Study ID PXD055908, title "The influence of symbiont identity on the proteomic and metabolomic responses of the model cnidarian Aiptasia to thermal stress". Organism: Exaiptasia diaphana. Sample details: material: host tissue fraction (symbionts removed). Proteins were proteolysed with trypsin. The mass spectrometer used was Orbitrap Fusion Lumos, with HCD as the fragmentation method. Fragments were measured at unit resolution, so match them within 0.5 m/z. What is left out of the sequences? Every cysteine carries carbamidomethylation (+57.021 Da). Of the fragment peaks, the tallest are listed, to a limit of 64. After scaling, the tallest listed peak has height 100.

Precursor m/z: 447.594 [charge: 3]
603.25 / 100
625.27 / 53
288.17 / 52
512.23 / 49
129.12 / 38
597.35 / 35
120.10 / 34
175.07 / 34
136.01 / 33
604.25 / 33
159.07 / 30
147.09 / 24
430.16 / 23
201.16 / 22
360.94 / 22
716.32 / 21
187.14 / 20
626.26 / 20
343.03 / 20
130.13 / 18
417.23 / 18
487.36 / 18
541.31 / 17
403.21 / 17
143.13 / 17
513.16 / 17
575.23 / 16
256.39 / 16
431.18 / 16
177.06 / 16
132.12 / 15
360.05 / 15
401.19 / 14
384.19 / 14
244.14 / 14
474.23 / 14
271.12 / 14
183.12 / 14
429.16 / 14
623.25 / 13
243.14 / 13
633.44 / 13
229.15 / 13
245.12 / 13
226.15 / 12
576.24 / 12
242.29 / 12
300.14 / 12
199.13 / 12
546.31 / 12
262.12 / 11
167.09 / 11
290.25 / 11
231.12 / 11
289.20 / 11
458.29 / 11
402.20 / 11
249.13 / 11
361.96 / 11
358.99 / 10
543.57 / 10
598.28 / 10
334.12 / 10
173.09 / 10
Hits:
1) NRLQLLGEELR	0.99
Modified residues: none
Molecular formula: C57H101N19O18
Theoretical neutral mass: 1339.7572 Da
Share of listed intensity explained: 38%
Species: Exaiptasia diaphana
Peak labels: y1 (175.07) | y2 (288.17) | y3 (417.23) | y4 (546.31) | y5 (603.25) | y6 (716.32) | b2 (271.12) | b2^2+ (136.01) | b3 (384.19) | b4 (512.23) | b5 (625.27) | a2 (243.14) | b4 isotope (513.16) | y5 isotope (604.25) | b5 isotope (626.26)